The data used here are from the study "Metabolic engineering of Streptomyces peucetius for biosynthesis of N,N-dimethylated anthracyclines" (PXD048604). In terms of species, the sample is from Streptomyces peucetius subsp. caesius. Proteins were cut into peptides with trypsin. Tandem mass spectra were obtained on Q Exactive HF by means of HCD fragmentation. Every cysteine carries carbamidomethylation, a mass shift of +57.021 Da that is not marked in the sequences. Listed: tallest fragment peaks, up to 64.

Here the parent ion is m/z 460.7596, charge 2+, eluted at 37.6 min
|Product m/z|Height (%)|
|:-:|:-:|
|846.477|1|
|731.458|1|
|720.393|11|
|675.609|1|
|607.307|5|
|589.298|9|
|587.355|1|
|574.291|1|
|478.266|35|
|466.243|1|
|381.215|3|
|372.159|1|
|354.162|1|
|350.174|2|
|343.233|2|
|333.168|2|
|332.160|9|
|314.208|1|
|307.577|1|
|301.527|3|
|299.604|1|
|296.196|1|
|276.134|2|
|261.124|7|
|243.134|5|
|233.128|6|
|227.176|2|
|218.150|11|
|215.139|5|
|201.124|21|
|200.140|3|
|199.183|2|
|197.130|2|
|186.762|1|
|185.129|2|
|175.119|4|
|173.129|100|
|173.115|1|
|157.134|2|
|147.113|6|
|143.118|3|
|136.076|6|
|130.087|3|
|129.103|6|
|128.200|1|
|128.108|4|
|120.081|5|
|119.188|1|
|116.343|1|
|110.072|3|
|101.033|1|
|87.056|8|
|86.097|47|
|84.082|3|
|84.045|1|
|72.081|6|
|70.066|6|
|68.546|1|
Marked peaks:
y1 147.113
y2 218.150
y3 381.215
y4 478.266
y5 607.307
y6 720.393
b2 201.124
b3 314.208
y1-H2O 129.103
y1-NH3 130.087
y2-H2O 200.140
y5-H2O 589.298
b3-H2O 296.196
a2 173.129
LE-CO internal 215.139
LL internal 227.176
PY-CO internal 233.128
LE internal 243.134
PY internal 261.124
PYA internal 332.160
P immonium 70.066
E-H2O immonium 84.045
K-NH3 immonium 84.082
L/I immonium 86.097
Y immonium 136.076
Putative IDs:
* SLLEPYAK	99%
Modifications: none
Elemental formula: C43H69N9O13
Monoisotopic mass: 919.5015 Da
Bond coverage: 6 of 7
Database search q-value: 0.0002
Measured neutral mass: 919.505 Da
Residues the ladder does not order: S1-L2